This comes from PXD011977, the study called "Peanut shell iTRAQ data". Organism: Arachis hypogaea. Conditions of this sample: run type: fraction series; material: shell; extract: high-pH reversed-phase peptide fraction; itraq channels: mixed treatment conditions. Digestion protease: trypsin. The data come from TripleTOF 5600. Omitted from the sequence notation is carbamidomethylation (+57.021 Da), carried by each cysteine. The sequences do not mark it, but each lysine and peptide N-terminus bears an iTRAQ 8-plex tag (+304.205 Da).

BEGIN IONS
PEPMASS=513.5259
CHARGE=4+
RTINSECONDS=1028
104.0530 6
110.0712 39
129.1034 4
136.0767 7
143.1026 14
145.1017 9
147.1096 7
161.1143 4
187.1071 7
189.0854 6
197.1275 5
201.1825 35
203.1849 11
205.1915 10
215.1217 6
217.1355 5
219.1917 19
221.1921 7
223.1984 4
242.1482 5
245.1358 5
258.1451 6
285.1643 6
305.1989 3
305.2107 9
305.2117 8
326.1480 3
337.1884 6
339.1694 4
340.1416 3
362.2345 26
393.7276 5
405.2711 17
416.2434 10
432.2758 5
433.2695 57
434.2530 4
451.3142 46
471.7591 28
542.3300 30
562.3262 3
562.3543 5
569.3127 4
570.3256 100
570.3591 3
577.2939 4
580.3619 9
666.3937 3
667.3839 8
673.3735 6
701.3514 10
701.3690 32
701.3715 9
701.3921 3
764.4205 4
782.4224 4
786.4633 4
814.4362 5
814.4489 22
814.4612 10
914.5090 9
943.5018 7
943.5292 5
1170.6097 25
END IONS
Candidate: GAHMLQIDVDSEK
Estimated probability: 0.99
Other possibilities: -
Theoretical neutral mass: 2050.0978 Da | Error: -11.4 ppm | Explained intensity: 59% | Cleavages seen: 11 of 12 | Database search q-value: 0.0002 | Residues the ladder does not order: I7-D8
Explained peaks: [(451.3142, "y1"), (580.3619, "y2"), (667.3839, "y3"), (782.4224, "y4"), (362.2345, "b1"), (433.2695, "b2"), (570.3256, "b3"), (701.3715, "b4"), (814.4489, "b5"), (471.7591, "b6^2"), (1170.6097, "b8"), (562.3543, "y2-H2O"), (764.4205, "y4-H2O"), (577.2939, "b8-NH3^2"), (405.2711, "a2"), (542.3300, "a3"), (673.3735, "a4"), (786.4633, "a5"), (242.1482, "internal LQ"), (340.1416, "internal AHM"), (104.0530, "immonium M"), (110.0712, "immonium H"), (305.2117, "tag ion")]